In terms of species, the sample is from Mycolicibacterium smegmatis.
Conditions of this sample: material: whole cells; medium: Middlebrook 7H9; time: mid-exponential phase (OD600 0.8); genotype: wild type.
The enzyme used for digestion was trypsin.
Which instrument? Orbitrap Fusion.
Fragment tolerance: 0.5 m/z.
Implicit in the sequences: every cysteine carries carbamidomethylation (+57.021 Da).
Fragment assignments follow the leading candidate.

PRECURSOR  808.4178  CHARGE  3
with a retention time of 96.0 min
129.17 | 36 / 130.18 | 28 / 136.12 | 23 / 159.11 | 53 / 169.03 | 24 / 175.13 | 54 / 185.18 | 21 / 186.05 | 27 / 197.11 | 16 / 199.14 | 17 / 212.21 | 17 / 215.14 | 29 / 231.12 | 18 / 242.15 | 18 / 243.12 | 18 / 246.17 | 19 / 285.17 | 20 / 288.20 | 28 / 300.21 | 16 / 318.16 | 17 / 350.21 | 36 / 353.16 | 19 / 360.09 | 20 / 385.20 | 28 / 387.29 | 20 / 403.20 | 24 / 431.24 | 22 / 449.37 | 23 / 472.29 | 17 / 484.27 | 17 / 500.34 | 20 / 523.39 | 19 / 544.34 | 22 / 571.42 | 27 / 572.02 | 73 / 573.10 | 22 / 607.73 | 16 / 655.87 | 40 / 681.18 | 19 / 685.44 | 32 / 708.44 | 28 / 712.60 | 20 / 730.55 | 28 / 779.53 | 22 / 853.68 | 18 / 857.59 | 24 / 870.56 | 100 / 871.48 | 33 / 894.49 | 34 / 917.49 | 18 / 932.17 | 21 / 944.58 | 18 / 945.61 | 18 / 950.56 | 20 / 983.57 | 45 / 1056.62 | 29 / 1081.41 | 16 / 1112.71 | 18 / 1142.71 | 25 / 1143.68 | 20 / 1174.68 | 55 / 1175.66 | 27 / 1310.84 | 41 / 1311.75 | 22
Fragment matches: y1 = 175.13; y2 = 288.20; y3 = 387.29; y4 = 500.34; y5 = 571.42; y6 = 685.44; y8 = 870.56; y9 = 983.57; y10 = 1112.71; b2 = 169.03; b9 = 950.56; b10 = 1081.41; y17-H2O^2 = 945.61; y8 M+1 = 871.48
Best candidate: APHLPFDATMTEELGQNALVIR [99%]
Modifications: none
Elemental formula: C107H171N29O33S
Calculated monoisotopic mass: 2422.2315 Da
Error: +0.0 ppm
Intensity explained: 27%
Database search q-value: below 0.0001
Protein: Glucose-6-phosphate 1-dehydrogenase (zwf, I7G198)
Position in protein: 384-405
Organism: Mycolicibacterium smegmatis
Neutral mass: 2422.232 Da